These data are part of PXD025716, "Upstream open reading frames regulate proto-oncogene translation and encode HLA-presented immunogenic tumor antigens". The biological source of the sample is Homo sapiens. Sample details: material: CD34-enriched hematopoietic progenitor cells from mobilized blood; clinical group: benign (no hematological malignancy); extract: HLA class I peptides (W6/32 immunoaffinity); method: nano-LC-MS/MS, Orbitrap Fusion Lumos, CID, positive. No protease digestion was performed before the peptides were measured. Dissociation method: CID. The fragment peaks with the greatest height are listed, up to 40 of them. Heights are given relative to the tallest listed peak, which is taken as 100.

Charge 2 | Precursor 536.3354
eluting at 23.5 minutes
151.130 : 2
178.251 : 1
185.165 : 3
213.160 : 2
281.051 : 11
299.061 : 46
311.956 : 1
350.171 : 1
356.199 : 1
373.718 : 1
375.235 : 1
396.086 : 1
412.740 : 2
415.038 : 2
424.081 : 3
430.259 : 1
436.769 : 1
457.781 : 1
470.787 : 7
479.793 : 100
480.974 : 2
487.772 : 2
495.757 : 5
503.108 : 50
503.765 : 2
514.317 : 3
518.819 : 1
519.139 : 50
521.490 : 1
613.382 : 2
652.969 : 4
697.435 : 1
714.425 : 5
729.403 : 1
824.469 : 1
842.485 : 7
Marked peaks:
- 185.17: a2
- 213.16: b2
- 375.24: y3
- 430.26: y7^2
- 470.79: b8^2
- 479.79: y8^2
- 613.38: y5-NH3
- 697.44: b6
- 714.43: y6-NH3
- 842.49: y7-NH3
Proposed sequence: IVQTVRSRL
Posterior probability: 99%
Modified residues: none
Formula: C46H86N16O13
Monoisotopic mass: 1070.6560 Da
Matched intensity: 40%
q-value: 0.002
Protein: Terminal nucleotidyltransferase 5C (TENT5C, Q5VWP2)
Residues: 51-59
Precursor neutral mass: 1070.656 Da
Residues whose order the peaks leave open: Q3-R6, S7-R8